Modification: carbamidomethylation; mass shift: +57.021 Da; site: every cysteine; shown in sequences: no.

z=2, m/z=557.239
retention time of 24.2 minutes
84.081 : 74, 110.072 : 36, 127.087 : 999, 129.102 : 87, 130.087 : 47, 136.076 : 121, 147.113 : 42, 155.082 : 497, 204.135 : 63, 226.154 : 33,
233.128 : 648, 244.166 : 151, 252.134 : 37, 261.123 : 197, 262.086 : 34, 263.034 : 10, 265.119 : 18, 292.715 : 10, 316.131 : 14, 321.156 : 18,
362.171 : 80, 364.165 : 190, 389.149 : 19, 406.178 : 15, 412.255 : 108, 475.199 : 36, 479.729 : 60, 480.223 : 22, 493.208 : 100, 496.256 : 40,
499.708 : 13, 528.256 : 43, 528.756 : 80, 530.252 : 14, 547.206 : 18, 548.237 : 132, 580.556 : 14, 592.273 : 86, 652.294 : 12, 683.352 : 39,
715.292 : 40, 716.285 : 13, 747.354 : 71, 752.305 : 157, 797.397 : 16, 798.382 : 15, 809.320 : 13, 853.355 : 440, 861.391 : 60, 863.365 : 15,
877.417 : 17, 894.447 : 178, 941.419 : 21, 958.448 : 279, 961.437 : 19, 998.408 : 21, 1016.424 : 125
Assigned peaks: 147.113 y1 +K, 204.135 y2 +G, 364.165 y3 +C, 493.208 y4 +E, 592.273 y5 +V, 752.305 y6 +C, 853.355 y7 +T, 1016.424 y8 +Y, 261.123 b2 +PY, 362.171 b3 +T, 129.102 y1-H2O, 130.087 y1-NH3, 475.199 y4-H2O, 998.408 y8-H2O, 499.708 y8-H2O++, 233.128 a2, 548.237 precursor-H2O++, 262.086 internal TC, 265.119 internal YT, 389.149 internal CVE, 84.081 imm K-NH3, 136.076 imm Y
Best hit: PYTCVECGK
How sure: tentative
Not ruled out: PYTCVQ(+0.98)CGK (speculative)
More than one peptide fits the precursor and some of the fragments.
Likely interfering peptide: GPPNGMM(+15.99)PAPK [z=2] - 155.082 b2, 244.166 y2, 252.134 b3, 412.255 y4, 747.354 y7, 861.391 y8, 958.448 y9

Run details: The sample is from Homo sapiens. The proteins underwent trypsin digestion. Fragmentation | HCD.